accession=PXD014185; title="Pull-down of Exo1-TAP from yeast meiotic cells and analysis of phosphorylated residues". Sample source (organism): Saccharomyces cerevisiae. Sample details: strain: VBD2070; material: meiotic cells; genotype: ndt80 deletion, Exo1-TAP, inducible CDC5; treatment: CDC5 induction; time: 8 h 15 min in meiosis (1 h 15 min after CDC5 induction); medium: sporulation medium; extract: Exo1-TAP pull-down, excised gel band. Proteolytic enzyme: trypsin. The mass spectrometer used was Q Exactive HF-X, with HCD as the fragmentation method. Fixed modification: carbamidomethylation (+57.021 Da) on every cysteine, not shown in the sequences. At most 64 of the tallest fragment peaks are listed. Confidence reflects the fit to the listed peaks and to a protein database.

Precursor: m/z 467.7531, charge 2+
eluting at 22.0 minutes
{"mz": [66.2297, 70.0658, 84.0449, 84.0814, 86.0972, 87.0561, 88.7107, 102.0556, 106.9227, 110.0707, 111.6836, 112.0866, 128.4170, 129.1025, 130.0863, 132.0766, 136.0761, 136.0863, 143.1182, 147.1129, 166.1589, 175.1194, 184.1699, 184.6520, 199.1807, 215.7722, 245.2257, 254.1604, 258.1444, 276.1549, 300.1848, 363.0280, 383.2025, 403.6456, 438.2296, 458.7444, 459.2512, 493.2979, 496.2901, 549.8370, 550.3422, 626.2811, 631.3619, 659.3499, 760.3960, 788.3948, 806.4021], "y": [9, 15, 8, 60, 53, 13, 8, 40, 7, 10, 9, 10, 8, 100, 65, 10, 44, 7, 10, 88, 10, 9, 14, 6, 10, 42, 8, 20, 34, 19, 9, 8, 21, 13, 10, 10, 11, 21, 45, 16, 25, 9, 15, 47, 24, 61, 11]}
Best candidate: RPELYEK, good, 95%
Modified residues: none
Monoisotopic mass: 933.4920 Da
Mass error: -0.4 ppm
Bonds covered: 5 of 6
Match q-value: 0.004
Observed mass: 933.492 Da
Residues whose order the peaks leave open: R1-P2
Fragment matches: immonium P 70.0658 | immonium E-H2O 84.0449 | immonium K-NH3 84.0814 | immonium L/I 86.0972 | immonium E 102.0556 | immonium R-NH3 112.0866 | y1-H2O 129.1025 | y1-NH3 130.0863 | immonium Y 136.0761 | y1 147.1129 | b2 254.1604 | y2-H2O 258.1444 | y2 276.1549 | b3 383.2025 | precursor-H2O++ 458.7444 | b4 496.2901 | b5 659.3499 | a6 760.3960 | b6 788.3948